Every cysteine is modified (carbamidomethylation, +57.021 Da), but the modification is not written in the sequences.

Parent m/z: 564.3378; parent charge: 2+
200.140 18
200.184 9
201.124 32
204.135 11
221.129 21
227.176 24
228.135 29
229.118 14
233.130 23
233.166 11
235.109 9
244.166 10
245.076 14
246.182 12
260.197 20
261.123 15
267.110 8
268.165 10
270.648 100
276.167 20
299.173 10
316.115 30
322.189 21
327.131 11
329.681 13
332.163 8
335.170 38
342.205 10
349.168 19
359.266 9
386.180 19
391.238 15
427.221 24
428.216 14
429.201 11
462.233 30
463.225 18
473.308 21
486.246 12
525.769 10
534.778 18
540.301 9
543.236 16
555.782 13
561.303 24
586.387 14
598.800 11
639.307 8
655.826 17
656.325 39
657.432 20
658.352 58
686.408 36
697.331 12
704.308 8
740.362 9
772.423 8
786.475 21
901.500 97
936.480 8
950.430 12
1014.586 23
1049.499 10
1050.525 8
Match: LLDEALNLVK (confidence 99%)
Precursor error: +1.1 ppm
Explained intensity: 20%
Cleavages seen: 8 of 9
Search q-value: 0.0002
Protein: Vacuolar protein sorting-associated protein 35 (LOC113520962, A0ABM3N6R1)
Residues: 30-39
Measured neutral mass: 1126.661 Da
Order not shown by the fragments: V9-K10
What each peak is: 227.176: b2; 246.182: y2; 342.205: b3; 359.266: y3; 473.308: y4; 586.387: y5; 657.432: y6; 786.475: y7; 901.500: y8; 1014.586: y9

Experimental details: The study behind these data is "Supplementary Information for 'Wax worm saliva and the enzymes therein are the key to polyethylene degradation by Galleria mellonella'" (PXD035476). The sample was obtained from Galleria mellonella. Saliva diluted in Tris-Cl/NaCl/DTT/glycerol buffer; tryptic peptides separated on Easy-nLC 1000 with PepMap C18 (15 cm), 60 min gradient; Q Exactive HF, data-dependent top-15 HCD, positive mode; Sequest/Proteome Discoverer search. Conditions of this sample: material: saliva; time: larva; medium: beeswax. Peptides were generated by digestion with trypsin. Source instrument: Q Exactive HF.